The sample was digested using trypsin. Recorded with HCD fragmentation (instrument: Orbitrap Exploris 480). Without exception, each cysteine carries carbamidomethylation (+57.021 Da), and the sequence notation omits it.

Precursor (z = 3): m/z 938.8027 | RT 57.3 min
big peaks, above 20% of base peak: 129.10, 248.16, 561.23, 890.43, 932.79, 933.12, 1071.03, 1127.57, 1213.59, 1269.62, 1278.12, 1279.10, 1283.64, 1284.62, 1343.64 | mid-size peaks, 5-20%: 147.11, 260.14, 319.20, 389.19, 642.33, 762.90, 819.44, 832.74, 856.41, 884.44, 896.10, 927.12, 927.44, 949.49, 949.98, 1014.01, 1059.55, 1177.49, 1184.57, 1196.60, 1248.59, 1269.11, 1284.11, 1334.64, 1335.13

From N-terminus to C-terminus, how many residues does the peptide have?
25 residues long.

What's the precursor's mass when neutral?
2813.386 Da [(m/z − 1.00728) × 3].

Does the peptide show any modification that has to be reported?
No, none.

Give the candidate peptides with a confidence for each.
* KMEGDLNEMEIQLSHANRQAAEATK - 0.90

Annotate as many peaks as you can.
129.10 (y1-H2O), 147.11 (y1), 248.16 (y2), 260.14 (b2), 319.20 (y3), 389.19 (b3), 561.23 (b5), 642.33 (y12²⁺), 762.90 (y14²⁺), 819.44 (y15²⁺), 896.10 (y24³⁺), 932.79 (parent-H2O³⁺), 933.12 (parent-NH3³⁺), 949.49 (y17²⁺), 1014.01 (y18²⁺), 1059.55 (y10), 1071.03 (y19²⁺), 1127.57 (y20²⁺), 1177.49 (b10), 1213.59 (y22²⁺), 1248.59 (b22²⁺), 1269.11 (y23-H2O²⁺), 1269.62 (y23-H2O²⁺+i), 1278.12 (y23²⁺), 1283.64 (y12), 1284.11 (b23²⁺), 1284.62 (b23²⁺+i), 1334.64 (b24²⁺), 1335.13 (y24-NH3²⁺), 1343.64 (y24²⁺)